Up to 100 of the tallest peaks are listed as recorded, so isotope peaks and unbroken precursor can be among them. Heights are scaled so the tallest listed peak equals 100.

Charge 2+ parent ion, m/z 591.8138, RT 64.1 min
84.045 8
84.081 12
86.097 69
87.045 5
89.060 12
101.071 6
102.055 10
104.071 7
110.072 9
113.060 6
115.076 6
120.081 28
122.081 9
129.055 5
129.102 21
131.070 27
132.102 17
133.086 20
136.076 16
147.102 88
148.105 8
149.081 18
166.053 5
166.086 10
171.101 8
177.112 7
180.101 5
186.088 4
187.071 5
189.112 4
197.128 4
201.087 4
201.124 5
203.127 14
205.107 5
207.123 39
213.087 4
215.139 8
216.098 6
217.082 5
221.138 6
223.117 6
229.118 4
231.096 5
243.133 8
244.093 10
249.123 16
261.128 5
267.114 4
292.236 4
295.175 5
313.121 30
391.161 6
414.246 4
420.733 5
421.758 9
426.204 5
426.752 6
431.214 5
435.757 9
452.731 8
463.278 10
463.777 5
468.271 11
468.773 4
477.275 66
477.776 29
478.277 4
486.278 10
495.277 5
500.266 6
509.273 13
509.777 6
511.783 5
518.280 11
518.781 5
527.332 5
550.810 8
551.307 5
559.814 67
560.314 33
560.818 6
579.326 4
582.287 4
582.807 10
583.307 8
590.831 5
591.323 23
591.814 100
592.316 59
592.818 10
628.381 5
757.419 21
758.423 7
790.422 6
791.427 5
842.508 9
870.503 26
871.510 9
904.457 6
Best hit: REKLTELM(ox)F 99%
Mods: oxidation on M8; Intensity explained: 45%; Bonds covered: 6 of 8; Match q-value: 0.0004; Observed mass: 1181.613 Da; Order not shown by the fragments: R1-K3
Fragment annotation: 591.814 precursor^2+, 86.097 imm(L/I), 559.814 precursor-CH4SO^2+, 592.316 precursor^2+ 13C, 560.314 precursor-CH4SO^2+ 13C, 313.121 y2, 120.081 imm(F), 870.503 b7, 757.419 b6, 249.123 y2-CH4SO, 509.273 b8^2+, 84.081 imm(K-NH3), 592.818 precursor^2+ 13C2, 166.086 y1, 102.055 imm(E), 582.807 precursor-H2O^2+, 842.508 a7, 871.510 b7 13C, 435.757 b7^2+, 84.045 imm(E-H2O), 583.307 precursor-H2O^2+ 13C, 758.423 b6 13C, 560.818 precursor-CH4SO^2+ 13C2, 509.777 b8^2+ 13C, 500.266 b8-H2O^2+, 426.752 b7-H2O^2+, 426.204 y3, 527.332 b4, 628.381 b5, 414.246 b3

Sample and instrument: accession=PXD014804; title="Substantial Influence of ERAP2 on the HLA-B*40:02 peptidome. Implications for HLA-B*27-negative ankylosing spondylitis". Taxon: Homo sapiens. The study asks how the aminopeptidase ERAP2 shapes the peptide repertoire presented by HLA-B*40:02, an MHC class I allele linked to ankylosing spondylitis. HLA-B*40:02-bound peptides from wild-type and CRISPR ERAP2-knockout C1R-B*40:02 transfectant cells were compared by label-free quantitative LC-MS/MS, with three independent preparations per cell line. Sample details: strain: HMy2.C1R transfected with HLA-B*40:02; material: B lymphoblastoid cells; extract: HLA class I-bound peptides (W6/32 immunoaffinity, acid elution). No protease step here; the peptides were measured undigested. The fragmentation method was HCD, and the measurements were made on Q Exactive.